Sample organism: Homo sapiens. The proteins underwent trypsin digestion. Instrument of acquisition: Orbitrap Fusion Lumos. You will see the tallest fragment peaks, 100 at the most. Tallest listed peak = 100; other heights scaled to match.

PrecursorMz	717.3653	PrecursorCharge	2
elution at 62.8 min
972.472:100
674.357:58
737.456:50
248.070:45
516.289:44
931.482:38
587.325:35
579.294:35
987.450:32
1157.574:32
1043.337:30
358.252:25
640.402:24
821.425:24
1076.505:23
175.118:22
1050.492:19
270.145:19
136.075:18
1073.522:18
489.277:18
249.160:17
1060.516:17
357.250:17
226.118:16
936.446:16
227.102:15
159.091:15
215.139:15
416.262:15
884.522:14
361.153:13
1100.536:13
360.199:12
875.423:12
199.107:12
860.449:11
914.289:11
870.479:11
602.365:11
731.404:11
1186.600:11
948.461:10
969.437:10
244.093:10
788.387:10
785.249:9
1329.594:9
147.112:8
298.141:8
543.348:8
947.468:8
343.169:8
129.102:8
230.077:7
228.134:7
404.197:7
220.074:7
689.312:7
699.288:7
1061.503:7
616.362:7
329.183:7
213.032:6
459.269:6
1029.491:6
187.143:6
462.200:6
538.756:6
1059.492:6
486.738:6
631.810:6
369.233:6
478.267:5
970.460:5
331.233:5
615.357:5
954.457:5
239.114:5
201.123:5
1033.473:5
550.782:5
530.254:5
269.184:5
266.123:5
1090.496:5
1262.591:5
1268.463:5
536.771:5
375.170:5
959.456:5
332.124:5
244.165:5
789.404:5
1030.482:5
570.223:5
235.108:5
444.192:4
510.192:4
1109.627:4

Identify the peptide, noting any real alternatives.
LYPEAEEIGASVR
Estimated confidence: confident

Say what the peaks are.
136.075 (Y immonium) | 175.118 (y1) | 249.160 (a2) | 489.277 (y5) | 579.294 (y11²⁺) | 602.365 (y6) | 731.404 (y7) | 860.449 (y8) | 931.482 (y9) | 1060.516 (y10) | 1073.522 (b10) | 1157.574 (y11)
Probable second peptide in the scan: LTGFHETSNINDFSAGVANR (3+, m/z 717.34): 215.139 (b2) | 360.199 (y3) | 459.269 (y4) | 516.289 (y5) | 587.325 (y6) | 674.357 (y7) | 821.425 (y8) | 936.446 (y9) | 987.450 (b9) | 1050.492 (y10) | 1100.536 (b10)